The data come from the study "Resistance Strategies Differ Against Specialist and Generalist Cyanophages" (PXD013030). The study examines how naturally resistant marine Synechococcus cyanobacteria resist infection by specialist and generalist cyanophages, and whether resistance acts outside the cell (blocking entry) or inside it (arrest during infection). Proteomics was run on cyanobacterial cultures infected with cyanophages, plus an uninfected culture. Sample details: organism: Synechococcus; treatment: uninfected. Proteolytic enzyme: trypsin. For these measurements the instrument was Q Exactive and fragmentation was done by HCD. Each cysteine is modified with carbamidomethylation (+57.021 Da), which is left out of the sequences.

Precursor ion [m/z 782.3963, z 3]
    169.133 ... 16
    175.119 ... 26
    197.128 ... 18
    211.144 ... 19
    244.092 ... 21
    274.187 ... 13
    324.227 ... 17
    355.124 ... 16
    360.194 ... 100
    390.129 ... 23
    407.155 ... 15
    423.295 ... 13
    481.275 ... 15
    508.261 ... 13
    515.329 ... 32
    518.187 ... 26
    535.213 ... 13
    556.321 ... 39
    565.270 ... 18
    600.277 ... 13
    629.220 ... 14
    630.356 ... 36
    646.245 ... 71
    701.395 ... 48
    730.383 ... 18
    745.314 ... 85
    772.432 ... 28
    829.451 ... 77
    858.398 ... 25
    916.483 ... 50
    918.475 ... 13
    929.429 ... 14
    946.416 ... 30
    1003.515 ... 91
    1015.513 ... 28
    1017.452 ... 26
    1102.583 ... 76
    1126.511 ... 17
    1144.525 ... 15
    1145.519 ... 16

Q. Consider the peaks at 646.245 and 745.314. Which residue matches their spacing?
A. The gap amounts to 99.069; the matching residue is valine (V) at residue mass 99.068.

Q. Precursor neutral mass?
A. (m/z − 1.00728) × 3 = 2344.167 Da.

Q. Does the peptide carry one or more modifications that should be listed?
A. Yes, the peptide carries cyclisation to pyroglutamate on the N-terminus.

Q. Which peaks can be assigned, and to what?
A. 175.119 [y1]; 274.187 [y2]; 515.329 [y5]; 630.356 [y6]; 701.395 [y7]; 772.432 [y8]; 829.451 [y9]; 916.483 [y10]; 1003.515 [y11]; 1102.583 [y12]; 390.129 [b3]; 518.187 [b4]; 646.245 [b5]; 745.314 [b6]; 858.398 [b7]; 929.429 [b8]; 1144.525 [b10]; 629.220 [b5-17]; 1126.511 [b10-18]; 244.092 [internal DQ]; 407.155 [internal YDQ]; 535.213 [internal YDQQ]; 1145.519 [b10 M+1]

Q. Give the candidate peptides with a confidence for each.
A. (pyro)-QYDQQVLANTVVSSGAADAAVVR - confident, 99%

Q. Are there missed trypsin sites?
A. No.

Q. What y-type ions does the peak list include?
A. y1, y2, y5, y6, y7, y8, y9, y10, y11 and y12.